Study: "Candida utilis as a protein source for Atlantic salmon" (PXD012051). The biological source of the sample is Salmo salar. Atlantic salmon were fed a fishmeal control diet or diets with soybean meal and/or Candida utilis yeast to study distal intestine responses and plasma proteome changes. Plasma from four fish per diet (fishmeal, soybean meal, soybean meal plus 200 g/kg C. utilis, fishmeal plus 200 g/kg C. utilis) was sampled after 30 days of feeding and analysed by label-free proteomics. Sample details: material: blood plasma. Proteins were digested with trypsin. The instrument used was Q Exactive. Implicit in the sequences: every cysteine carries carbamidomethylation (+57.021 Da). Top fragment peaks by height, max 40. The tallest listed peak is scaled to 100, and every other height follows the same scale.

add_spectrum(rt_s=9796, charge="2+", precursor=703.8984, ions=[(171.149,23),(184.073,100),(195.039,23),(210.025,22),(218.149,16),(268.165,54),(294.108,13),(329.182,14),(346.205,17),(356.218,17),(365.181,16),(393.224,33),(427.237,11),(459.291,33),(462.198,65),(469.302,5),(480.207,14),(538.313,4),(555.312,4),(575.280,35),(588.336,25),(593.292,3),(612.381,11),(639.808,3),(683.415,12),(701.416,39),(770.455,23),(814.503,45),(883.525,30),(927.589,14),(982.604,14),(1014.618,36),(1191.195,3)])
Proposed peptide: GDVVSILLELQAK with a sodium ion in place of a proton (+21.982 Da) (unlocalised) [fairly high]
Observed mass: 1405.782 Da
Peak annotations: 218.149 (y2), 346.205 (y3), 459.291 (y4), 588.336 (y5), 701.416 (y6), 814.503 (y7), 927.589 (y8), 1014.618 (y9), 195.039 (b2), 294.108 (b3), 480.207 (b5), 593.292 (b6), 329.182 (y3-NH3), 683.415 (y6-H2O), 462.198 (b5-H2O), 575.280 (b6-H2O), 356.218 (int LLE), 469.302 (int ILLE)